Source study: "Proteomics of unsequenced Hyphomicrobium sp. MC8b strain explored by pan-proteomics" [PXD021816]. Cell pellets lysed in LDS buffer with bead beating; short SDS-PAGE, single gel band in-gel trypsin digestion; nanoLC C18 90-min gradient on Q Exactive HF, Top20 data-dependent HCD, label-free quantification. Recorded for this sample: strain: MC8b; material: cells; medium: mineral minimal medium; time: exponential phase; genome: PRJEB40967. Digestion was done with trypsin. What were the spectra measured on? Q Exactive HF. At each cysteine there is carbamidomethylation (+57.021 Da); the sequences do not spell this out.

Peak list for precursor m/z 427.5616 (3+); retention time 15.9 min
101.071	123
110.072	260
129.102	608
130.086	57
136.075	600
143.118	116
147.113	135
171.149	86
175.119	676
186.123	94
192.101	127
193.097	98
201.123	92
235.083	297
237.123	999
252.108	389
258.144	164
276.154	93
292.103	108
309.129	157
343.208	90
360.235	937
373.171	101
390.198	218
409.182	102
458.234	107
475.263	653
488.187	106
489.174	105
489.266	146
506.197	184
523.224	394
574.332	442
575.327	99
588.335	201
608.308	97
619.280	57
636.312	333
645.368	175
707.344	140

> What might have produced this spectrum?
NHGVDLAVDGKR
Posterior probability: 0.99
Other possibilities: nothing close

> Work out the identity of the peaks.
- 110.072: imm(H)
- 175.119: y1
- 186.123: GK internal
- 235.083: b2-NH3
- 252.108: b2
- 292.103: b3-NH3
- 309.129: b3
- 343.208: y3-NH3
- 360.235: y3
- 409.182: HGVD internal
- 458.234: y4-NH3
- 475.263: y4
- 506.197: b5-NH3
- 523.224: b5
- 574.332: y5
- 619.280: b6-NH3
- 636.312: b6
- 645.368: y6
- 707.344: b7

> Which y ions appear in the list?
y1, y3, y4, y5 and y6.

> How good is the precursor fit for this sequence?
Error in ppm: -0.3 (calculated m/z 427.5617).

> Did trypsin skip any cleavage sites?
The peptide has 1, after K11.